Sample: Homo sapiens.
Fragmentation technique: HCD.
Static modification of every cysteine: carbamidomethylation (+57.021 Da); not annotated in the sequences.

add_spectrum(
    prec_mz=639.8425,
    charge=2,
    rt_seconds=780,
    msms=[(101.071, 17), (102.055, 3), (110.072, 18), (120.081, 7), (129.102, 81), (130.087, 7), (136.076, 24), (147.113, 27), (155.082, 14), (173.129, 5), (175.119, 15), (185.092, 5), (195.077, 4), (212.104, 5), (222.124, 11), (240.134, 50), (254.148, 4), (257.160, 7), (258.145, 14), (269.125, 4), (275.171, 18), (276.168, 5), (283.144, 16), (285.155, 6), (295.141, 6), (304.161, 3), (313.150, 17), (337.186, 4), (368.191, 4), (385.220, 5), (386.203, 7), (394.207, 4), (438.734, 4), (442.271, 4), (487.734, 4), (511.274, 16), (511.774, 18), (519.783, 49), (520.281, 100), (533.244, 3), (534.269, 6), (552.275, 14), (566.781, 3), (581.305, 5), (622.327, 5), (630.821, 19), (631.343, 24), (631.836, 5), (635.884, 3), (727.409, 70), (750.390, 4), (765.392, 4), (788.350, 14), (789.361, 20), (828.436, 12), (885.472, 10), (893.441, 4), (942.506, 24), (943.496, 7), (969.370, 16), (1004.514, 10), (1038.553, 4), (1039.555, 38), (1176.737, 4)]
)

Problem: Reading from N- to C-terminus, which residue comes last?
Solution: It is lysine (K).

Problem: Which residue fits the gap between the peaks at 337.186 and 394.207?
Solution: The interval measures 57.021 and matches glycine (G), residue mass 57.021.

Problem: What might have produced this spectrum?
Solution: (pyro)-QKPGGTPNLQQK, almost certain, 99%

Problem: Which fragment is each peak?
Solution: 101.071: imm(Q), 129.102: y1-H2O+, 130.087: y1-NH3+, 147.113: y1+, 155.082: PG internal, 212.104: PN internal, 222.124: b2-H2O+, 240.134: b2+, 257.160: y2-H2O+, 258.145: y2-NH3+, 275.171: y2+, 295.141: TPN-H2O internal, 313.150: TPN internal, 337.186: b3+, 385.220: y3-H2O+, 386.203: y3-NH3+, 394.207: b4+, 438.734: b9++, 511.274: y10-H2O++, 511.774: y10-NH3++, 520.281: y10++, 534.269: b6-H2O+, 552.275: b6+, 566.781: b11++, 581.305: PNLQQ internal, 727.409: y6+, 885.472: y8+, 942.506: y9+, 1004.514: b10+, 1039.555: y10+